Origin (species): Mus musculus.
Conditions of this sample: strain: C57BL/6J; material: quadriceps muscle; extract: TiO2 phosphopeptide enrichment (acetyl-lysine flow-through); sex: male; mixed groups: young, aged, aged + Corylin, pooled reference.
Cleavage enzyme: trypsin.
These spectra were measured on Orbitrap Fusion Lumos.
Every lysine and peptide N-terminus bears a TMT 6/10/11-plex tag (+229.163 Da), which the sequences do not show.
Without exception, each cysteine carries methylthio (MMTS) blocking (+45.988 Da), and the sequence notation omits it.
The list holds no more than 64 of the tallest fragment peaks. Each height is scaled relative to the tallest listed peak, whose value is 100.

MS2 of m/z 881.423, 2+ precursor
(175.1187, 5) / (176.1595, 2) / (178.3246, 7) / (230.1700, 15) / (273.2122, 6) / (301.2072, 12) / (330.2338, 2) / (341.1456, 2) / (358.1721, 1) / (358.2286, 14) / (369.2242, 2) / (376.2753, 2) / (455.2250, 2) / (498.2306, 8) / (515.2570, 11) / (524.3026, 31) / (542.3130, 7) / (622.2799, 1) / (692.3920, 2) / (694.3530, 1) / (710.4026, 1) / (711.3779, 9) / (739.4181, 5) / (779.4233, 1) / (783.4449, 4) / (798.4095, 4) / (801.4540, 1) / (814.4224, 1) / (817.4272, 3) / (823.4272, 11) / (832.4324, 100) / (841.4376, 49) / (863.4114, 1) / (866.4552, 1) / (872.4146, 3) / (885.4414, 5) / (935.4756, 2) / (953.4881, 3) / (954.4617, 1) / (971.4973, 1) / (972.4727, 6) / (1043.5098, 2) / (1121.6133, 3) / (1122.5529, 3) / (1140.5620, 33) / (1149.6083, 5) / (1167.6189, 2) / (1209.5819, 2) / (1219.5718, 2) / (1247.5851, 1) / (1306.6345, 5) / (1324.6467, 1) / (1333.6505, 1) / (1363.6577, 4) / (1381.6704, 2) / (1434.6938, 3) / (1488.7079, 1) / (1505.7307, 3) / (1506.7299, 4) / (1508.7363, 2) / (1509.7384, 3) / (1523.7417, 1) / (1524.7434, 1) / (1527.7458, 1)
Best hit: AGPS(+79.97)PASSSPVPGGER
Match probability: 99%
Monoisotopic mass: 1760.8297 Da | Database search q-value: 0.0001 | Protein's organism: Mus musculus
Annotated peaks:
p-H3PO4++	832.4324
y12	1140.5620
b4-H3PO4	524.3026
tag ion	230.1700
b2	358.2286
b1	301.2072
y5	515.2570
y7	711.3779
y5-NH3	498.2306
a1	273.2122
y10	972.4727
y1	175.1187
b11-H3PO4	1149.6083
y14-H3PO4	1306.6345
y9	885.4414
y8	798.4095
y15-H3PO4	1363.6577
p-H2O++	872.4146
b9-H3PO4	953.4881
y12-H2O	1122.5529
int PGGE	341.1456
a2	330.2338
b6-H3PO4	692.3920
y13-H3PO4	1209.5819
y11	1043.5098
b4	622.2799
b11	1247.5851
b7-H3PO4	779.4233
y10-H2O	954.4617
b8-H3PO4	866.4552
y7-NH3	694.3530